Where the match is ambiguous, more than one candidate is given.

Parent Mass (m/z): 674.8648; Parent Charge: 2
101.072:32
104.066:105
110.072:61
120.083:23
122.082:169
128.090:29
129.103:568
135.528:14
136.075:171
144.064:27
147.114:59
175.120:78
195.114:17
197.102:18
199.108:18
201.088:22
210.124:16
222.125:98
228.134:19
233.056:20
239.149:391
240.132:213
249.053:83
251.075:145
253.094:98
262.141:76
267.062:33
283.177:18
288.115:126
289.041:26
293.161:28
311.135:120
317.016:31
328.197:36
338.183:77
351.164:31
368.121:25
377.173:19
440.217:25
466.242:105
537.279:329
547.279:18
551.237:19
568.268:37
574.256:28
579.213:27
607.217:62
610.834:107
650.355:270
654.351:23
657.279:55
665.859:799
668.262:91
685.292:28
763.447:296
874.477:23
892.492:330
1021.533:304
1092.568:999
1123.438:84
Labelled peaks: 175.120 y1 | 338.183 y2 | 466.242 y3 | 537.279 y4 | 763.447 y6 | 892.492 y7 | 1021.533 y8 | 1092.568 y9 | 610.834 y10++ | 328.197 b3 | 874.477 y7-H2O | 239.149 b2-H2O | 240.132 b2-NH3 | 440.217 b4-NH3 | 568.268 b5-H2O | 101.072 a1 | 665.859 parent-H2O++ | 201.088 int. AE | 136.075 imm. Y
Call: QKAEELLAQYR
Estimated confidence: 0.99
Elemental formula: C59H97N17O19 | Precursor mass error: +0.3 ppm | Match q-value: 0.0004 | Stretches of unproven order: none

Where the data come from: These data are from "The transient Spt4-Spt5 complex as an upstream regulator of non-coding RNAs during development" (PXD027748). The sample derives from Paramecium tetraurelia. The study examines the role of the Spt4-Spt5 elongation complex in germline non-coding transcription during meiosis in Paramecium tetraurelia. Cells expressing 3xFLAG-tagged Spt4mB or Spt5m, and control cells, were harvested at the start of the sexual cycle, and anti-FLAG pull-downs were analysed by mass spectrometry to identify interacting proteins. Conditions of this sample: material: whole-cell extract; time: beginning of sexual cycle (meiosis); medium: WGP medium, then starved; extract: anti-FLAG immunoprecipitate. Proteolysis: trypsin. Which instrument? Q Exactive.